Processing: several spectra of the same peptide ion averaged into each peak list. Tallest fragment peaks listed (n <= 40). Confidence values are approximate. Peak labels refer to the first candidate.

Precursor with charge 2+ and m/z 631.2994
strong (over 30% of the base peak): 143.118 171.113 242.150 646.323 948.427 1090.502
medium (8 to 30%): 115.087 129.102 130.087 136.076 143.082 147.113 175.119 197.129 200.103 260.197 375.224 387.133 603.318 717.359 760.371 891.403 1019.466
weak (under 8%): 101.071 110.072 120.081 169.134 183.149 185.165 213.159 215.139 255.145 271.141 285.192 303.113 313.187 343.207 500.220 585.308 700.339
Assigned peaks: 147.11 y1 +K | 260.20 y2 +L | 375.22 y3 +D | 603.32 y5 +PM | 717.36 y6 +N | 171.11 b2 +AV | 242.15 b3 +A | 313.19 b4 +A | 129.10 y1-H2O | 130.09 y1-NH3 | 585.31 y5-H2O | 700.34 y6-NH3 | 143.12 a2 | 285.19 a4 | 115.09 AA-CO internal | 143.08 AA internal | 200.10 AAG internal | 387.13 M(+43.99)NP internal
Likeliest peptide: AVAAGM(+43.99)NPMDLK [99%]
Monoisotopic mass: 1260.5842 Da; Matched intensity: 59%; Residues whose order the peaks leave open: A1-V2, G5-M6, P8-M9

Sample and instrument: The biological material was derived from Escherichia coli. Ions fragmented via HCD.